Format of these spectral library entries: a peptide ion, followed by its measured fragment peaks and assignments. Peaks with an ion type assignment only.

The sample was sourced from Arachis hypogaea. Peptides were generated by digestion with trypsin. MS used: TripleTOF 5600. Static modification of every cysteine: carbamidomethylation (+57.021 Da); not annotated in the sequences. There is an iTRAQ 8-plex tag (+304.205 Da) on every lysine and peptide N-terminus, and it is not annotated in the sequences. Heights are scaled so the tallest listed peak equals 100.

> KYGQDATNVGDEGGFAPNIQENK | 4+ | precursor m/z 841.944
184.107 16 internal PN-CO
212.104 88 internal PN
305.214 28 tag ion
325.190 37 internal PNI
451.319 25 y1
565.352 48 y2
600.852 24 b5++
694.407 38 y3
737.514 27 b1
805.445 28 y4-NH3
822.467 38 y4
1146.636 26 y7
1200.659 40 y8-NH3
1200.686 15 b5
1271.713 27 b6
1372.744 18 b7
1468.811 15 b8-H2O
1486.813 100 b8
1585.891 43 b9
1757.929 49 b11
2001.038 47 b14
Match confidence: very strong

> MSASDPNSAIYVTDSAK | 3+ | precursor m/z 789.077
136.075 23 immonium Y
299.136 7 internal PNS
305.200 6 y3++
436.255 13 b1
451.313 16 y1
522.350 9 y2
523.276 6 b2
594.314 7 b3
609.393 17 y3
681.354 9 b4
724.410 9 y4
778.379 7 b5-H2O
796.389 100 b5
825.450 19 y5
924.514 8 y6
1007.474 6 b7
1076.496 26 b8-H2O
1087.584 9 y7
1094.502 12 b8
1147.533 12 b9-H2O
1165.556 22 b9
Match confidence: very strong